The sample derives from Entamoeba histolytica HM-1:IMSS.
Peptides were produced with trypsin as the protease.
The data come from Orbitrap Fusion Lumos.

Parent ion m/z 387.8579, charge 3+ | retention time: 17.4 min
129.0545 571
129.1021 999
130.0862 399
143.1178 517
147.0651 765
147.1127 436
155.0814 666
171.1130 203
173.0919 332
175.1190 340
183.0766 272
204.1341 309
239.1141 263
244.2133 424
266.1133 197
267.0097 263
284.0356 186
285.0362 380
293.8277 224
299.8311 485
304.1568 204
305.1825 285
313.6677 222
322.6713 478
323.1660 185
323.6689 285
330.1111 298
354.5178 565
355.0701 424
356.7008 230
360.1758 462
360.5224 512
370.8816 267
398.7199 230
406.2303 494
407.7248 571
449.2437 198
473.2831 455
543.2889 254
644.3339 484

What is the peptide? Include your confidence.
  EAM(ox)GLTHTTGK (confidence 0.99)

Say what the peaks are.
147.1127 (y1), 204.1341 (y2), 305.1825 (y3), 406.2303 (y4), 543.2889 (y5), 644.3339 (y6), 322.6713 (y6++), 407.7248 (y8++), 129.1021 (y1-H2O), 130.0862 (y1-NH3), 313.6677 (y6-H2O++), 398.7199 (y8-H2O++), 183.0766 (b2-H2O), 330.1111 (b3-H2O), 173.0919 (a2)

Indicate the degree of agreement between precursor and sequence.
Error in ppm: +2.0 (calculated m/z 387.8571).

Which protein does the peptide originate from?
GTP-binding protein (EHI_031410, C4M4L8), residues 144 to 154; the same sequence is also encoded elsewhere (other genes: 1).

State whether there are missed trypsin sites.
No missed cleavages.